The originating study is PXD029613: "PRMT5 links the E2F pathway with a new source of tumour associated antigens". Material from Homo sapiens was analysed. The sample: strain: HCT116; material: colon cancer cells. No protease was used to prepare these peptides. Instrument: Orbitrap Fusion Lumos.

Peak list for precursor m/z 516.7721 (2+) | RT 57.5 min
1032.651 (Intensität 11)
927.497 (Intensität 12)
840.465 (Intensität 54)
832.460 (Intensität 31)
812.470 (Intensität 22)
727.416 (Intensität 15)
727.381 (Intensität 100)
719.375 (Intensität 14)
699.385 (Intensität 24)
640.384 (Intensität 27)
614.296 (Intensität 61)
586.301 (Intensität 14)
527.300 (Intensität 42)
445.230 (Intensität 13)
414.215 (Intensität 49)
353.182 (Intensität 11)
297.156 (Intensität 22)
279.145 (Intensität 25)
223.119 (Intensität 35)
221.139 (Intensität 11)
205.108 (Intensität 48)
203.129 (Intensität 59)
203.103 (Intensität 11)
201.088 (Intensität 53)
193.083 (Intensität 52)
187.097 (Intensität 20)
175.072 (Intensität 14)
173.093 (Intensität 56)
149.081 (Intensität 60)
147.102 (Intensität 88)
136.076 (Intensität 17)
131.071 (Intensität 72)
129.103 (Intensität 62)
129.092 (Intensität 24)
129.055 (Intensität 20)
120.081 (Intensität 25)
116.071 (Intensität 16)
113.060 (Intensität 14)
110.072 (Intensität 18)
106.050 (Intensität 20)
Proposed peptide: AELYHIISS [99%]
PTMs: none; Chemical formula: C47H73N11O15; Theoretical neutral mass: 1031.5288 Da; Precursor error: +0.9 ppm; Matched intensity: 49%; Observed mass: 1031.530 Da; Order taken from the database: A1-E2, Y4-H5
Peak identities: 106.050: y1 | 193.083: y2 | 719.375: y6 | 832.460: y7 | 201.088: b2 | 614.296: b5 | 727.381: b6 | 840.465: b7 | 927.497: b8 | 175.072: y2-H2O | 173.093: a2 | 586.301: a5 | 699.385: a6 | 812.470: a7 | 414.215: internal LYH | 527.300: internal LYHI | 110.072: Imm-H | 136.076: Imm-Y